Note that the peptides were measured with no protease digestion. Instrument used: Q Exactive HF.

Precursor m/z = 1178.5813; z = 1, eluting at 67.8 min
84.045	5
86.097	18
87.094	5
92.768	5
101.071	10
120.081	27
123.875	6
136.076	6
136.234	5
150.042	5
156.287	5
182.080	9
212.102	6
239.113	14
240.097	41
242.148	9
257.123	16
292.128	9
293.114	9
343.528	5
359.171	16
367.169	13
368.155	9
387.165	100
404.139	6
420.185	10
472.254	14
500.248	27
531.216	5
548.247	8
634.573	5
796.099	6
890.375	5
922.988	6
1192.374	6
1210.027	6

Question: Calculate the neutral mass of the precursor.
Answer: That works out to 1177.574 Da: (m/z − 1.00728) × 1.

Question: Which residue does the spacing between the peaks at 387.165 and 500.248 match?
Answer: Measured gap 113.083 versus residue mass 113.084: a match to leucine or isoleucine (L/I).

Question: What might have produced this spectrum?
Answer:
1) (-17.03)-QQFLIQQQY - 95%

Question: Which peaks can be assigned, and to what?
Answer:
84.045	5 a1
86.097	18 immonium L/I
87.094	5 none
92.768	5 none
101.071	10 immonium Q
120.081	27 immonium F
123.875	6 none
136.076	6 immonium Y
136.234	5 none
150.042	5 none
156.287	5 none
182.080	9 y1
212.102	6 a2
239.113	14 none
240.097	41 b2
242.148	9 internal-IQ
257.123	16 internal-QQ
292.128	9 y2-18
293.114	9 none
343.528	5 none
359.171	16 a3
367.169	13 none
368.155	9 none
387.165	100 b3
404.139	6 none
420.185	10 y3-18
472.254	14 a4
500.248	27 b4
531.216	5 none
548.247	8 y4-18
634.573	5 none
796.099	6 none
890.375	5 none
922.988	6 none
1192.374	6 none
1210.027	6 none

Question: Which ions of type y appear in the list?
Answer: y1.

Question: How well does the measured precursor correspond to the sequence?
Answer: The computed m/z is 1178.5841; the error is therefore -2.3 ppm.

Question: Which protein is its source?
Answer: GRB10-interacting GYF protein 2 (GIGYF2, Q6Y7W6), residues 628 to 636.

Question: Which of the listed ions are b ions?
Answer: b2, b3 and b4.